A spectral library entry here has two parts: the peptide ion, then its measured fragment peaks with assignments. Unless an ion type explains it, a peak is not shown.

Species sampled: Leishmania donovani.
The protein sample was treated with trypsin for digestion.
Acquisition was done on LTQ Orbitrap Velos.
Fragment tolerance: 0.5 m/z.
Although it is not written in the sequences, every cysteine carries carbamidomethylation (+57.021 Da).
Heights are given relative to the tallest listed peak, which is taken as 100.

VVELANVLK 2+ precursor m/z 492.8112
[171.06, 29.8%] a2
[199.05, 31.7%] b2
[260.19, 4.1%] y2
[328.18, 12.6%] b3
[359.30, 2.2%] y3
[413.31, 3.4%] a4
[512.36, 2.6%] b5
[544.30, 36.9%] y5
[608.30, 2.4%] b6-H2O
[640.43, 3.7%] y6-NH3
[657.41, 25.0%] y6
[786.41, 100.0%] y7
[787.38, 15.9%] y7 M+1
[821.55, 3.2%] b8-NH3
[838.47, 6.9%] b8
[885.55, 5.1%] y8
Confidence: 99%

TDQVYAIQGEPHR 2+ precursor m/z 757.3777
[345.06, 23.6%] b3
[409.07, 54.3%] y3
[444.25, 10.2%] b4
[538.12, 9.3%] y4
[595.26, 24.1%] y5
[678.35, 6.9%] b6
[723.32, 39.7%] y6
[791.44, 28.3%] b7
[836.41, 30.6%] y7
[901.46, 9.4%] b8-H2O
[907.47, 76.1%] y8
[919.40, 14.9%] b8
[1070.52, 100.0%] y9
[1105.45, 9.5%] b10
[1321.63, 8.0%] b12-H2O
Confidence: 99%